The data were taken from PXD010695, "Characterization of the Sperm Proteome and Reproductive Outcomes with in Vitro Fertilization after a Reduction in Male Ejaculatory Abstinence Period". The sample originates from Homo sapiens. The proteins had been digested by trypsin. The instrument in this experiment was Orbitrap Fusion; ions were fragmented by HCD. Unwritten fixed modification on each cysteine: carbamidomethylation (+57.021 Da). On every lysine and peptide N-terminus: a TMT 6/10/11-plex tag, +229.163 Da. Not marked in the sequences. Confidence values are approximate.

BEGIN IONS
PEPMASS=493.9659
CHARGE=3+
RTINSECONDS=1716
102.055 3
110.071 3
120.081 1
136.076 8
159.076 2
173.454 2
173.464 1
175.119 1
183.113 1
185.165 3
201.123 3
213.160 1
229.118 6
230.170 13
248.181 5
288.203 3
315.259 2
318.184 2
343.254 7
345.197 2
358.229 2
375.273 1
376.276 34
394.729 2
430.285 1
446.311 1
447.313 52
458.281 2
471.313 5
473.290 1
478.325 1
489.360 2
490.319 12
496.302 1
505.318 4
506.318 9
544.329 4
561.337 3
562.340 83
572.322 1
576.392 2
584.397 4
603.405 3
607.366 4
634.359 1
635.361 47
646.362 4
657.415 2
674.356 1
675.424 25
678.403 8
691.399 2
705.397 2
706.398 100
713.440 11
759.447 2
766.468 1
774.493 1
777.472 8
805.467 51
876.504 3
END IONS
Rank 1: LYEAVIDAK 99%
Modifications: only the fixed ones
Elemental formula: C63[13C]8H116N12[15N]2O19
Theoretical neutral mass: 1478.8750 Da
Explained intensity: 83%
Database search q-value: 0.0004
Protein: DmX-like protein 1 (DMXL1, Q9Y485)
Identified fragments:
| m/z | ion |
|---|---|
| 706.398 | b4 |
| 562.340 | y3 |
| 447.313 | y2 |
| 805.467 | b5 |
| 635.361 | b3 |
| 376.276 | y1 |
| 675.424 | y4 |
| 230.170 | intact tag |
| 506.318 | b2 |
| 777.472 | a5 |
| 678.403 | a4 |
| 136.076 | imm. Y |
| 343.254 | b1 |
| 229.118 | internal ID |
| 544.329 | y3-H2O |
| 607.366 | a3 |
| 201.123 | internal ID-CO |
| 102.055 | imm. E |
| 185.165 | internal VI-CO |
| 315.259 | a1 |
| 657.415 | y4-H2O |
| 774.493 | y5 |
| 213.160 | internal VI |
| 478.325 | a2 |
| 430.285 | y2-NH3 |